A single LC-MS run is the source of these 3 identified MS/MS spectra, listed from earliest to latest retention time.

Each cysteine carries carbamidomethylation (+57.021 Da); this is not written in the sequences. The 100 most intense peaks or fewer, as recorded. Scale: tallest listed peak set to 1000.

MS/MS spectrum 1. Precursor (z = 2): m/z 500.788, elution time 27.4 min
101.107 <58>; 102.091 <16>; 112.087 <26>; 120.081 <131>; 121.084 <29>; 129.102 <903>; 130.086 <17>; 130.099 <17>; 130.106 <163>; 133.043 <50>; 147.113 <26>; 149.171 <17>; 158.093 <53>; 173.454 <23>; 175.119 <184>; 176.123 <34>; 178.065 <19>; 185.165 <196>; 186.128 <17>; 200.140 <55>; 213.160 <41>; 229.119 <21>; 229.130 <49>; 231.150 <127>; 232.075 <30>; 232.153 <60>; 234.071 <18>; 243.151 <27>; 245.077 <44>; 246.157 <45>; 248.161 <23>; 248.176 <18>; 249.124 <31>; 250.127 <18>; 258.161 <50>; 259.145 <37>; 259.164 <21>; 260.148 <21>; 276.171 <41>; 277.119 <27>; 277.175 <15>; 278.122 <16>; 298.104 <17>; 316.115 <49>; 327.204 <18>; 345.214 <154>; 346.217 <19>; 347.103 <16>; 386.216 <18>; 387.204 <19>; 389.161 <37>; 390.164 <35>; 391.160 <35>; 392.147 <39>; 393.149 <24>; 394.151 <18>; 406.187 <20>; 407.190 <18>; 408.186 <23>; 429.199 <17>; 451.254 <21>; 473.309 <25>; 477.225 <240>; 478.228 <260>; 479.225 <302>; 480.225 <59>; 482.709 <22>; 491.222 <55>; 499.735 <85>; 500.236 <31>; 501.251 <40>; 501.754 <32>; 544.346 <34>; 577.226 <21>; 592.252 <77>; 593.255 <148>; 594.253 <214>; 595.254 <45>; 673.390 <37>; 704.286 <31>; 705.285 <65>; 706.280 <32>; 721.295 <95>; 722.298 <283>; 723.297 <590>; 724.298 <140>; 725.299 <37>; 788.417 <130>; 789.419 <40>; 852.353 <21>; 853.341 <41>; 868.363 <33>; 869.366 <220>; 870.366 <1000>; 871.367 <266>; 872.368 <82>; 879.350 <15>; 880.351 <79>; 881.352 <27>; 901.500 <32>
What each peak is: 147.113 is y1; 248.161 is y2; 345.214 is y3; 473.309 is y4; 544.346 is y5; 673.390 is y6; 788.417 is y7; 901.500 is y8; 451.254 is y8^2; 213.160 is b2; 129.102 is y1-18; 130.086 is y1-17; 327.204 is y3-18; 185.165 is a2; 101.107 is immonium K; 130.106 is y1-18 isotope; 346.217 is y3 isotope; 789.419 is y7 isotope
Call: VLN[+0.9840]EAKPTK, probable, 90%
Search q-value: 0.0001

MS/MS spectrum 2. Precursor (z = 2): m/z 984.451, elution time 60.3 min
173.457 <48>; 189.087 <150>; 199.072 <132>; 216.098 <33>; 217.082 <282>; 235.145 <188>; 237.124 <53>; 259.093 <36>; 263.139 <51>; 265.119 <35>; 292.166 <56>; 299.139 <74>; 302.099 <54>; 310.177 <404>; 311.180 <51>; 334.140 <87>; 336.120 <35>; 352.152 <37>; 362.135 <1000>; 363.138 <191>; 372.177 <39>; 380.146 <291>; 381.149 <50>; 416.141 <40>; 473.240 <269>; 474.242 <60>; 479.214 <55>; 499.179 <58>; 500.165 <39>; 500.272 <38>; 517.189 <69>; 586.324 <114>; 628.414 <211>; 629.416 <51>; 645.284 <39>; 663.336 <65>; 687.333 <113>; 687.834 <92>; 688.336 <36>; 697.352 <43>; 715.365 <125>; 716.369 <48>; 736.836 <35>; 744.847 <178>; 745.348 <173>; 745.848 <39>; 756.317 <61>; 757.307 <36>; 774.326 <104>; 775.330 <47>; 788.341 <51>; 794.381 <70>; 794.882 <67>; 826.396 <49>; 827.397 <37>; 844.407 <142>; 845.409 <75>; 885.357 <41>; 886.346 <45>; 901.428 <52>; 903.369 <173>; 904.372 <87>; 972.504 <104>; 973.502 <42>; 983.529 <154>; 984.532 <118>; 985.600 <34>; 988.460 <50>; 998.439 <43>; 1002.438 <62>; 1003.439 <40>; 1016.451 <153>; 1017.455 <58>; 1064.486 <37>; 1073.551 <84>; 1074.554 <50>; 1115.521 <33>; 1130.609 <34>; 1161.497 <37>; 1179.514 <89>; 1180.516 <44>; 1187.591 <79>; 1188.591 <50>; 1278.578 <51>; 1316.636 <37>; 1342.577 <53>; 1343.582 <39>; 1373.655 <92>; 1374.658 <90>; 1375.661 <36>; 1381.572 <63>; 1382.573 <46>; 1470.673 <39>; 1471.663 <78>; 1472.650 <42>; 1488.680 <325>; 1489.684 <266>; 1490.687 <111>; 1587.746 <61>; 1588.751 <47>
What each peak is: 310.177 is y2; 473.240 is y3; 586.324 is y4; 715.365 is y5; 844.407 is y6; 972.504 is y7; 1073.551 is y8; 1187.591 is y9; 1316.636 is y10; 1373.655 is y11; 687.333 is y11^2; 1488.680 is y12; 744.847 is y12^2; 1587.746 is y13; 794.381 is y13^2; 217.082 is b2; 380.146 is b3; 479.214 is b4; 1381.572 is b12; 292.166 is y2-18; 697.352 is y5-18; 826.396 is y6-18; 1470.673 is y12-18; 1471.663 is y12-17; 199.072 is b2-18; 362.135 is b3-18; 189.087 is a2; 352.152 is a3; 216.098 is int(NT); 235.145 is int(YV-28); 237.124 is int(TY-28); 259.093 is int(EE); 263.139 is int(YV); 265.119 is int(TY); 302.099 is int(N[+0.9840]GE); 372.177 is int(EEI); 416.141 is int(N[+0.9840]GEN); 500.272 is int(KEEI); 311.180 is y2 isotope; 363.138 is b3-18 isotope; 381.149 is b3 isotope; 474.242 is y3 isotope; 687.834 is y11^2 isotope; 688.336 is y11^2 2nd isotope; 716.369 is y5 isotope; 745.348 is y12^2 isotope; 745.848 is y12^2 2nd isotope; 794.882 is y13^2 isotope; 827.397 is y6-18 isotope; 845.409 is y6 isotope; 973.502 is y7 isotope; 1074.554 is y8 isotope; 1188.591 is y9 isotope; 1374.658 is y11 isotope; 1375.661 is y11 2nd isotope; 1382.573 is b12 isotope; 1489.684 is y12 isotope; 1490.687 is y12 2nd isotope; 1588.751 is y13 isotope
Call: DTYVN[+0.9840]GENTKEEIYYK picked at isotope +1, probable, 90%

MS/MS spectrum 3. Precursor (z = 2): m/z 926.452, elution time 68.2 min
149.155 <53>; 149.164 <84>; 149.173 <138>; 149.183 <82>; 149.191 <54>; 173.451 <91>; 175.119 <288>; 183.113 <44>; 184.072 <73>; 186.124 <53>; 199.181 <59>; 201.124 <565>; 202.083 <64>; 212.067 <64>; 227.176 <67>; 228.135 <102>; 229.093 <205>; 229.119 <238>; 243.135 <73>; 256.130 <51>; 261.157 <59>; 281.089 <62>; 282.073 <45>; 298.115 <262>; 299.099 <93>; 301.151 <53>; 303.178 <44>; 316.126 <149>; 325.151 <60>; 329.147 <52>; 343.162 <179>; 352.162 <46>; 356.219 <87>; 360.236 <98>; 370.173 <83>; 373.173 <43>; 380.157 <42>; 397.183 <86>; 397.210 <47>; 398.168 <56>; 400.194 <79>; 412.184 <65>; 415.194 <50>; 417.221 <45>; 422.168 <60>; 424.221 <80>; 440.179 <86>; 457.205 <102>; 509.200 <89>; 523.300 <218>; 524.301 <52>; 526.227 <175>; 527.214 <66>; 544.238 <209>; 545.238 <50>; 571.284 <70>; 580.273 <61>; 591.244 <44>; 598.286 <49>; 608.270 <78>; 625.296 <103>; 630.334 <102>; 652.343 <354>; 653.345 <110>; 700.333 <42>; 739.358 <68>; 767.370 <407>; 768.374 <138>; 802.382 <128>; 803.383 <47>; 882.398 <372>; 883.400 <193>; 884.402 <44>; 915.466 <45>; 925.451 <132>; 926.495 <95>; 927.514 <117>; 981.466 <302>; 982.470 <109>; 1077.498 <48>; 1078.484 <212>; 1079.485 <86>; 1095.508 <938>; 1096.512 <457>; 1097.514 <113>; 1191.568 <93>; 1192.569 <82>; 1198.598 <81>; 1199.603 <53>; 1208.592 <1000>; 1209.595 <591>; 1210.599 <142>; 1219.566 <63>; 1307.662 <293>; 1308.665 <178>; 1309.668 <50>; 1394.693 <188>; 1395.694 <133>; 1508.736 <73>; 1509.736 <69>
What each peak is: 175.119 is y1; 360.236 is y3; 523.300 is y4; 652.343 is y5; 767.370 is y6; 882.398 is y7; 981.466 is y8; 1095.508 is y9; 1208.592 is y10; 1307.662 is y11; 1394.693 is y12; 1508.736 is y13; 229.119 is b2; 343.162 is b3; 457.205 is b4; 544.238 is b5; 1077.498 is y9-18; 1078.484 is y9-17; 1191.568 is y10-17; 325.151 is b3-18; 440.179 is b4-17; 526.227 is b5-18; 527.214 is b5-17; 625.296 is b6-18; 739.358 is b7-17; 201.124 is a2; 184.072 is int(NS-18); 186.124 is int(GK); 202.083 is int(NS); 228.135 is int(IN); 229.093 is int(NN); 298.115 is int(NNS-18); 301.151 is int(NSV); 316.126 is int(NNS); 329.147 is int(NVD); 415.194 is int(NNSV); 524.301 is y4 isotope; 545.238 is b5 isotope; 653.345 is y5 isotope; 768.374 is y6 isotope; 883.400 is y7 isotope; 884.402 is y7 2nd isotope; 982.470 is y8 isotope; 1079.485 is y9-17 isotope; 1096.512 is y9 isotope; 1097.514 is y9 2nd isotope; 1192.569 is y10-17 isotope; 1209.595 is y10 isotope; 1210.599 is y10 2nd isotope; 1308.665 is y11 isotope; 1309.668 is y11 2nd isotope; 1395.694 is y12 isotope; 1509.736 is y13 isotope
Call: DINNSVINVDDEYGKR picked at isotope +1, confident, 99%
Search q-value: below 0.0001

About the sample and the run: The sample analysed here came from Fusobacterium nucleatum subsp. nucleatum ATCC 23726. The sample: strain: ATCC 23726; material: cells; genome: NZ_CP028109.1. Digestion of the proteins employed trypsin. Mass spectrometer: Orbitrap Fusion. Fragmentation method: HCD.